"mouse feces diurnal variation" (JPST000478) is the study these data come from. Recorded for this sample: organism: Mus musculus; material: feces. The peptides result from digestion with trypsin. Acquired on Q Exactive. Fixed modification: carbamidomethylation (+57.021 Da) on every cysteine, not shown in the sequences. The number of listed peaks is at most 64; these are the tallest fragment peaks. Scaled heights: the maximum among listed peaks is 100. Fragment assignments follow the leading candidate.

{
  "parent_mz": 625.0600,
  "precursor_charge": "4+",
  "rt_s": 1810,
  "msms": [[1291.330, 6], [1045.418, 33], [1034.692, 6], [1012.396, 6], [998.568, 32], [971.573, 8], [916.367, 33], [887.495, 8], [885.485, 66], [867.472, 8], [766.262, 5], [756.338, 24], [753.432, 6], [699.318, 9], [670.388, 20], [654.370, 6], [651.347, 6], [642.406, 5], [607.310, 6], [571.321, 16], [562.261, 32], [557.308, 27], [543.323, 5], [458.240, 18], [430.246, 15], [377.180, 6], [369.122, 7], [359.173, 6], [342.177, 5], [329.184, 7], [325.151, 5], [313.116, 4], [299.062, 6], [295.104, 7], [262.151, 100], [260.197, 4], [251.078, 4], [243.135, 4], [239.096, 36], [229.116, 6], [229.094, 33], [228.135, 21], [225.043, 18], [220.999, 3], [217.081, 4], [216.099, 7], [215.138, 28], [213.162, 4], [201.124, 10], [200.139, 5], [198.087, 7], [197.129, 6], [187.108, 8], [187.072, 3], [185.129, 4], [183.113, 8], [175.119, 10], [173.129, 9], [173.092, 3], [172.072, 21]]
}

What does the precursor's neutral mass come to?
2496.211 Da, which is the difference m/z − 1.00728 multiplied by 4.

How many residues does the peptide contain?
Number of residues: 24.

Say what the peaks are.
175.119: y1, 262.151: y2, 377.180: y3, 562.261: y5, 699.318: y6, 756.338: y7, 916.367: y8, 1045.418: y9, 197.129: b2, 458.240: b5, 557.308: b6, 670.388: b7, 885.485: b9, 998.568: b10, 359.173: y3-H2O, 753.432: b8-H2O, 867.472: b9-H2O, 430.246: a5, 172.072: int. NG, 198.087: int. TN-H2O, 200.139: int. NI-CO, 213.162: int. VI, 215.138: int. IT, 216.099: int. TN, 228.135: int. NI, 229.094: int. NGG, 243.135: int. IE, 329.184: int. ITN, 342.177: int. INGG, 571.321: int. PGFGVI

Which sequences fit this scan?
  VPGFGVITNIINGGIECGHGQDSR (secure, 98%)

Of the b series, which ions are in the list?
b2, b5, b6, b7, b9 and b10.

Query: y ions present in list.
y1, y2, y3, y5, y6, y7, y8 and y9.

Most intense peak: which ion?
The annotation at m/z 262.151 is y2, which stands for the last 2 residues (SR), charge 1+.

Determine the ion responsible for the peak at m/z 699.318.
m/z 699.318: y6, the last 6 residues (HGQDSR), charge 1+.